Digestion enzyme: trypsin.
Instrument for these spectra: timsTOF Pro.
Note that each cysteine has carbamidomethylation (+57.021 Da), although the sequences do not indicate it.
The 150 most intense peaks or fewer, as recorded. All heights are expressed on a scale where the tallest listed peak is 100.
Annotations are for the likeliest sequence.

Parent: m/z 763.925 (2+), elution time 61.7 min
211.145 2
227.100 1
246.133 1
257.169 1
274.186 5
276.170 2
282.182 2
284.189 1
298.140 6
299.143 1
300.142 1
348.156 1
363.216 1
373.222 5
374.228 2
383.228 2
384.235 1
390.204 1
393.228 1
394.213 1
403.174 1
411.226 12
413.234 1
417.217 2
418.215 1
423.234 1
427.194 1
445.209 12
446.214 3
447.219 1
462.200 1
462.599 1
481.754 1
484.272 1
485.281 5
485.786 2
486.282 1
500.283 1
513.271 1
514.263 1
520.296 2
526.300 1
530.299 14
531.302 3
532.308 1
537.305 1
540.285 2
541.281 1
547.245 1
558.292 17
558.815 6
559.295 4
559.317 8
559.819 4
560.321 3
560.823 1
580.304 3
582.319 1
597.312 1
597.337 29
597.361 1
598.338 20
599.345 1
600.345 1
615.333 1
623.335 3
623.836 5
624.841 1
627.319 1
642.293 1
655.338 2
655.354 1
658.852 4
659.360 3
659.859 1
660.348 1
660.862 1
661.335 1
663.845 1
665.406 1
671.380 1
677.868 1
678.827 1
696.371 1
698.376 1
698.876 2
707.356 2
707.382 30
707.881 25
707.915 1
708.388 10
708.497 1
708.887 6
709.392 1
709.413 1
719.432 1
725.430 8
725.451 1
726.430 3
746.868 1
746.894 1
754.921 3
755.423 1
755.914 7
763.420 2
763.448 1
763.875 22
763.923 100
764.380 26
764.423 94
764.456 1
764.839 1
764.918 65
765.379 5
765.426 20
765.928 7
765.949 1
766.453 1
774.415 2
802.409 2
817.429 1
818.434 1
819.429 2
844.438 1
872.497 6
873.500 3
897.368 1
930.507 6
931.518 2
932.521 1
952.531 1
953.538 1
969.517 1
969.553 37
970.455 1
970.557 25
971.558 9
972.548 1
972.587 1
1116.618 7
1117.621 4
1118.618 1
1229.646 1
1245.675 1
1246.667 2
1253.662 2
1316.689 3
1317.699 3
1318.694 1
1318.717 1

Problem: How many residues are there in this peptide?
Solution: Residue count: 13.

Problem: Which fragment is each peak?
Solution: y2 (274.186), y4 (500.283), y5 (597.337), y6 (725.430), y6^2+ (363.216), y7 (872.497), y8 (969.553), y8^2+ (485.281), y9 (1116.618), y9^2+ (558.815), y10 (1245.675), y10^2+ (623.335), y11 (1316.689), y11^2+ (658.852), y12^2+ (707.382), b2 (211.145), b3 (282.182), b4 (411.226), b5 (558.292), b6 (655.338), b7 (802.409), b8 (930.507), b11 (1253.662), y5-NH3 (580.304), y8-NH3 (952.531), y12-H2O^2+ (698.376), y12-NH3^2+ (698.876), b5-H2O (540.285), a4 (383.228), a5 (530.299), a7 (774.415), prec-H2O^2+ (754.921), prec^2+ (763.923), PE internal (227.100), FK internal (276.170), PAE internal (298.140), AEF internal (348.156), PFK internal (373.222), PAEF internal (445.209), FPFK internal (520.296), PFKPPE internal (696.371), PAE internal isotope (299.143), PFK internal isotope (374.228), a4 isotope (384.235), PAEF internal isotope (446.214), PAEF internal 2nd isotope (447.219), y8^2+ isotope (485.786), a5 isotope (531.302), a5 2nd isotope (532.308), b5 isotope (559.295), y5 isotope (598.338), y5 2nd isotope (599.345), y5 3rd isotope (600.345), y10^2+ isotope (623.836), y11^2+ isotope (659.360), y11^2+ 2nd isotope (659.859), y12^2+ isotope (707.881), y12^2+ 2nd isotope (708.388), y12^2+ 3rd isotope (708.887), y6 isotope (726.430), prec-H2O^2+ isotope (755.423), prec^2+ isotope (764.423), y7 isotope (873.500), b8 isotope (931.518), b8 2nd isotope (932.521), y8 isotope (970.557), y8 2nd isotope (971.558), y9 isotope (1117.621), y9 2nd isotope (1118.618), y11 isotope (1317.699), y11 2nd isotope (1318.694)

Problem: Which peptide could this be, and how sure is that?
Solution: LPAEFPFKPPEVR (99%)

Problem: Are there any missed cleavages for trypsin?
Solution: None.

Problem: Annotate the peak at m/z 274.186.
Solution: At m/z 274.186: y2, corresponding to the last 2 residues (VR), charge 1+.

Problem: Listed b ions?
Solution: b2, b3, b4, b5, b6, b7, b8 and b11.

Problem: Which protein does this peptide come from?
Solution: UBC core domain-containing protein (BJG266_LOCUS3385, A0A813QJ93, Adineta steineri), residues 80 to 92; it is shared, with other genes numbering 1.